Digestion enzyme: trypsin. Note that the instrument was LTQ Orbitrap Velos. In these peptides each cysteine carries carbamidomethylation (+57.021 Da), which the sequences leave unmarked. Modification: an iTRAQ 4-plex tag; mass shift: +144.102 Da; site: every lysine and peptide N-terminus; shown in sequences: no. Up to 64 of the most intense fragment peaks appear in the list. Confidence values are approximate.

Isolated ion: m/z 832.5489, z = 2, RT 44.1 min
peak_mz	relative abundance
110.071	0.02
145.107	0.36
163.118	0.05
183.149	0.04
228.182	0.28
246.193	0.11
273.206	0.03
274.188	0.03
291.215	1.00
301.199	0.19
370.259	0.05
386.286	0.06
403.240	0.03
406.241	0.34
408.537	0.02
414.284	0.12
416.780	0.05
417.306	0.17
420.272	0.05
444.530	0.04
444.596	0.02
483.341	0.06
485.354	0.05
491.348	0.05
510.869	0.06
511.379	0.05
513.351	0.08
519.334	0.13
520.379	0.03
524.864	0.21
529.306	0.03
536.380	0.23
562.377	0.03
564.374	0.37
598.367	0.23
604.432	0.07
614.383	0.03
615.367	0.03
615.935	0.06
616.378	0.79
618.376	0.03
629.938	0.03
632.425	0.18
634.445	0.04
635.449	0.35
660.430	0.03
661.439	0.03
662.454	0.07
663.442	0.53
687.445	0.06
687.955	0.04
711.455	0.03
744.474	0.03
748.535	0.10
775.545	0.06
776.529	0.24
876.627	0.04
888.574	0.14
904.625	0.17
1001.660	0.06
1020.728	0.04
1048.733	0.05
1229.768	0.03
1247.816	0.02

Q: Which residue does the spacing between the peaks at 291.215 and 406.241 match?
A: gap=115.026; residue=aspartate (D); residue mass=115.027

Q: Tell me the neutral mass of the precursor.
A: By the relation M = (m/z − 1.00728) × 2, M is 1663.083 Da.

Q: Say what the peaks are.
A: 291.215 = y1 +K, 406.241 = y2 +D, 616.378 = y4 +PI, 888.574 = y5 +K, 1001.660 = y6 +I, 417.306 = b1 +K, 564.374 = b2 +F, 663.442 = b3 +V, 776.529 = b4 +I, 1048.733 = b5 +K, 524.864 = b5++, 629.938 = b7++ +PI, 687.445 = b8++ +D, 273.206 = y1-H2O, 274.188 = y1-NH3, 598.367 = y4-H2O, 536.380 = a2, 635.449 = a3, 748.535 = a4, 1020.728 = a5, 370.259 = internal-KP, 386.286 = internal-IK, 483.341 = internal-IKP, 485.354 = internal-VIK, 632.425 = internal-FVIK, 145.107 = cleaved tag, 687.955 = b8++ isotope

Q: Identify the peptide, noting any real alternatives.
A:
- KFVIKPIDK [99%]

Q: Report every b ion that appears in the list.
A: b1, b2, b3, b4, b5, b7 and b8.

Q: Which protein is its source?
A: Moesin (MSN, P26038), residues 254 to 262; number of other genes with the same peptide: 2.

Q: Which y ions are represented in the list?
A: y1, y2, y4, y5 and y6.

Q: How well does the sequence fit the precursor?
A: m/z calculated: 832.5515. Resulting error: -3.1 ppm.